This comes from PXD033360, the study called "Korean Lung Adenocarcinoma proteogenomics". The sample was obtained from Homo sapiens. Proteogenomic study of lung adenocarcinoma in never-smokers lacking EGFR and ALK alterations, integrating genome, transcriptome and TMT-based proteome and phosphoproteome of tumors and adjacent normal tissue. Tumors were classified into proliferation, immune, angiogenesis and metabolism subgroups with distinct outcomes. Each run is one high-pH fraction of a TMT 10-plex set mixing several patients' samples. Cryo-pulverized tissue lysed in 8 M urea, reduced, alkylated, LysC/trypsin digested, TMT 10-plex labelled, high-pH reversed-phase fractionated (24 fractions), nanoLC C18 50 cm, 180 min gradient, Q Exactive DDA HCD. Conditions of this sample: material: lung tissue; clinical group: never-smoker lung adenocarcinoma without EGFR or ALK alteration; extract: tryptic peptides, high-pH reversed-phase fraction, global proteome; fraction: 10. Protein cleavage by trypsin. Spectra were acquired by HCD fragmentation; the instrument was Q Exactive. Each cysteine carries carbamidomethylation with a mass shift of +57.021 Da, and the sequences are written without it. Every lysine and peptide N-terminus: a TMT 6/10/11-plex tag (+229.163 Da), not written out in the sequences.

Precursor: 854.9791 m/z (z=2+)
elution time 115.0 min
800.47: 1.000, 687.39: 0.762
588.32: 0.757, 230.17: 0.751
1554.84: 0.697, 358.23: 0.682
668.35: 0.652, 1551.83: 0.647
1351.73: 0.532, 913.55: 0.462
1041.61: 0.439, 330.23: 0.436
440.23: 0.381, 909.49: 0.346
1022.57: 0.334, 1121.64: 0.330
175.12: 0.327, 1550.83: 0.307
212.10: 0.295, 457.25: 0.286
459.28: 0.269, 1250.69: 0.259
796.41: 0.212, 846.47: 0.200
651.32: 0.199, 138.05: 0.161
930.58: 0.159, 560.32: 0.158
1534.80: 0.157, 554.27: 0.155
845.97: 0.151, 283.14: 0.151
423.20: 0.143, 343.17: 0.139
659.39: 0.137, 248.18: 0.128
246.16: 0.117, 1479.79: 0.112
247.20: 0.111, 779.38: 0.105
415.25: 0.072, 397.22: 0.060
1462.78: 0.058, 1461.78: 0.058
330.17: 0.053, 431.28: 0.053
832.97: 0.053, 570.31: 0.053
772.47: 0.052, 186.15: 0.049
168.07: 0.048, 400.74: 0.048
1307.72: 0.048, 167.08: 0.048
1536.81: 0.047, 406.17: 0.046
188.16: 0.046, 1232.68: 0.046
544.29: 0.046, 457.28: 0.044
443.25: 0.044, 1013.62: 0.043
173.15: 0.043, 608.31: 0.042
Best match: QTEVLLQPNPNAR
Match probability: 0.99
Mods: only the fixed ones | Molecular formula: C71[13C]4H126N21[15N]O23 | Calculated monoisotopic mass: 1707.9471 Da | Explained intensity: 78% | Bonds covered: 10 of 12 | Protein match: Endophilin-B1 (SH3GLB1, Q9Y371) | Residues: 62-74 | Organism: Homo sapiens | Observed mass: 1707.944 Da | Order taken from the database: P8-N9, P10-N11
Interpreted peaks:
y1: 175.12
int(PN): 212.10
whole tag: 230.17
y2: 246.16
int(PNA): 283.14
int(TEV): 330.17
a1: 330.23
y3-NH3: 343.17
b1: 358.23
int(PNPN): 423.20
a2: 431.28
y4-NH3: 440.23
int(TEVL): 443.25
y4: 457.25
b2: 459.28
y5-NH3: 554.27
a3: 560.32
b3-H2O: 570.31
b3: 588.32
y6-NH3: 651.32
a4: 659.39
y6: 668.35
b4: 687.39
a5: 772.47
y7-NH3: 779.38
y7: 796.41
b5: 800.47
prec-H2O(2+): 845.97
prec-NH3(2+): 846.47
y8: 909.49
b6: 913.55
a7: 1013.62
y9: 1022.57
b7: 1041.61
y10: 1121.64
y11-H2O: 1232.68
y11: 1250.69
y12: 1351.73